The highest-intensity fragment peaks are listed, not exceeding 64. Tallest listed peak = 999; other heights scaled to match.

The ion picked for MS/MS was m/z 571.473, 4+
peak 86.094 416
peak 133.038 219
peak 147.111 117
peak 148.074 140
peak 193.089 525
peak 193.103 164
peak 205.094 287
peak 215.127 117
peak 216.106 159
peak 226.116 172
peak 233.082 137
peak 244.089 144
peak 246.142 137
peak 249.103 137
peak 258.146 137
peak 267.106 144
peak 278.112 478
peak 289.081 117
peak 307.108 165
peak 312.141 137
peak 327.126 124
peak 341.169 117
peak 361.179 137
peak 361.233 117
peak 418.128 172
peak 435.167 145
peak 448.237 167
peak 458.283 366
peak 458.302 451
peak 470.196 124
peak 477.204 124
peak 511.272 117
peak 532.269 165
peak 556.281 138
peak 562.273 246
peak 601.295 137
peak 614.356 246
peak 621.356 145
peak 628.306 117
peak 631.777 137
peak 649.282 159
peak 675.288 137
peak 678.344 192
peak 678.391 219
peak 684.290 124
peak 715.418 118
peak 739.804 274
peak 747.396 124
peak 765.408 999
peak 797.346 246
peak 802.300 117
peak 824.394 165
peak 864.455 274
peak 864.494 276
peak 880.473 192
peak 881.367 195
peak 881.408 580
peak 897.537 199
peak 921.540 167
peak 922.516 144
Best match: AGC(cam)EC(cam)LNESDEHGFDNC(cam)LR
Posterior probability: 0.90
Modifications: carbamidomethylation on C3, carbamidomethylation on C5 and carbamidomethylation on C17 | Elemental formula: C89H135N29O36S3 | Monoisotopic mass: 2281.8787 Da | Matched intensity: 18% | Bond coverage: 7 of 18 | Protein's organism: Homo sapiens | Residues whose order the peaks leave open: A1-N7, D10-H12, F14-D15, C17-R19
Fragment ions: imm(L/I) 86.094; y3-NH3^2+ 216.106; y3 448.237; y4 562.273; y10^2+ 631.777; y11^2+ 675.288; y12^2+ 739.804; y6 824.394; y7 881.408

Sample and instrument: Species: Homo sapiens. Conditions of this sample: strain: induced pluripotent stem cell line 606A1, passage 46; material: cell lysate. The sample was digested using trypsin. The instrument used was TripleTOF 5600.